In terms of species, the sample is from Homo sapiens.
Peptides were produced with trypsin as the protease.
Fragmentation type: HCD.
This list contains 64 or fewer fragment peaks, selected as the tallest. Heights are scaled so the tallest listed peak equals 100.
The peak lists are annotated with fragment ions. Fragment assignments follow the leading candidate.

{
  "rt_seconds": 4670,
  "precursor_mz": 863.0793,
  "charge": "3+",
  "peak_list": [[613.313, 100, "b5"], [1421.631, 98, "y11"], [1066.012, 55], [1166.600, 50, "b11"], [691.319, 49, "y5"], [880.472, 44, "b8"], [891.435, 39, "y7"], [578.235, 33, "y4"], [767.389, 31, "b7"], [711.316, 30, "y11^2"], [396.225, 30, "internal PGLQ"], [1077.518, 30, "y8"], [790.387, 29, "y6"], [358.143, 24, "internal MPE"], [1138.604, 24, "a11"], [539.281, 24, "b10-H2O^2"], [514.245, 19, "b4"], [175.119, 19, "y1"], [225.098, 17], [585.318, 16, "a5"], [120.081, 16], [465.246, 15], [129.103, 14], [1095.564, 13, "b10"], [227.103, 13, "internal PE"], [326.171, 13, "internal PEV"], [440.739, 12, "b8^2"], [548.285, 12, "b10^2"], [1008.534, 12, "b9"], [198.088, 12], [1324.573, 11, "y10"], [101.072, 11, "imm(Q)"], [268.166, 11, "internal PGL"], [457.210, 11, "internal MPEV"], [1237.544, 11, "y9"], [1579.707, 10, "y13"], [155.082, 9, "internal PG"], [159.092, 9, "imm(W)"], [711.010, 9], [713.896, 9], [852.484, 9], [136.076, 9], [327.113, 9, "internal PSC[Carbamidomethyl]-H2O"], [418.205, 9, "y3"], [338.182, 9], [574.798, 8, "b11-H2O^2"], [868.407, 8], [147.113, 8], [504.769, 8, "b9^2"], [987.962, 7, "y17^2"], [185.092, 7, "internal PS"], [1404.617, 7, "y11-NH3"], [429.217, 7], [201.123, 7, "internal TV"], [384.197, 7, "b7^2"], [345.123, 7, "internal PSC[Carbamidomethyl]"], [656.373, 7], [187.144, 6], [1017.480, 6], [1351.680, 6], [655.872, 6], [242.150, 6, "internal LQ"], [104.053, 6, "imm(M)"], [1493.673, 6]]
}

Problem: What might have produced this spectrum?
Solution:
- RMPEVPGLQSAPSC[Carbamidomethyl]WTVLC[Carbamidomethyl]QDR	0.99

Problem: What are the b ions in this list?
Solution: b4, b5, b7, b8, b9, b10 and b11.

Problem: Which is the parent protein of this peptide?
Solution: Vacuolar protein sorting-associated protein 16 homolog (VPS16, Q9H269), residues 166 to 187.